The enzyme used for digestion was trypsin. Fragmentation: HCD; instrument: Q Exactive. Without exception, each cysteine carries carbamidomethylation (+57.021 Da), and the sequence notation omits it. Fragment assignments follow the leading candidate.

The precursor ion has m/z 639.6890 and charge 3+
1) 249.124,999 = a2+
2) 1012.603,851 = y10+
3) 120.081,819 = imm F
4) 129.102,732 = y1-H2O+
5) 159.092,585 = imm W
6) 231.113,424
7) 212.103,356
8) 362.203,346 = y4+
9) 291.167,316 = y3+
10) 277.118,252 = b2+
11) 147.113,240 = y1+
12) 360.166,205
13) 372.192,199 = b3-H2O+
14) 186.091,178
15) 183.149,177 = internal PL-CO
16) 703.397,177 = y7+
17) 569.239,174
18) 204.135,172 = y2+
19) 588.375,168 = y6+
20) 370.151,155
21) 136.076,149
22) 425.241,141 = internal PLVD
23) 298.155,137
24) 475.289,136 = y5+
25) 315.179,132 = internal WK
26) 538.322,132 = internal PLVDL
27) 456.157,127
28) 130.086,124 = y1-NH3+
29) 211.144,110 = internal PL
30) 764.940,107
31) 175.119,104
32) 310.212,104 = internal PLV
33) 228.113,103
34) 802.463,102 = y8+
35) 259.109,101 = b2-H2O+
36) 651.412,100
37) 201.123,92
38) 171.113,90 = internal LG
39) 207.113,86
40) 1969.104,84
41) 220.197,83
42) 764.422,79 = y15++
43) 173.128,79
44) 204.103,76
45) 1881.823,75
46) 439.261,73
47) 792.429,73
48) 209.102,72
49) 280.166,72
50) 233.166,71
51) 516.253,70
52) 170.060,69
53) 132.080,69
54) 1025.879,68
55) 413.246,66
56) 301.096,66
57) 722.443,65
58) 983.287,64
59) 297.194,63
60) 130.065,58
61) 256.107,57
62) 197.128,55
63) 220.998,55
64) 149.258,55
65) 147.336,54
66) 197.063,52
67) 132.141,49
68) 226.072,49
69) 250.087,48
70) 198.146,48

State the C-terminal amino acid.
That is lysine (K).

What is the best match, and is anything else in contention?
{"EFLGGSWKPLVDLIASGK": "99%"}

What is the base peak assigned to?
m/z 249.124: a2+, the first 2 residues (EF), charge 1+, minus CO.

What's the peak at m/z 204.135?
m/z: 204.135 | Ion: y2+ | Description: the last 2 residues (GK), charge 1+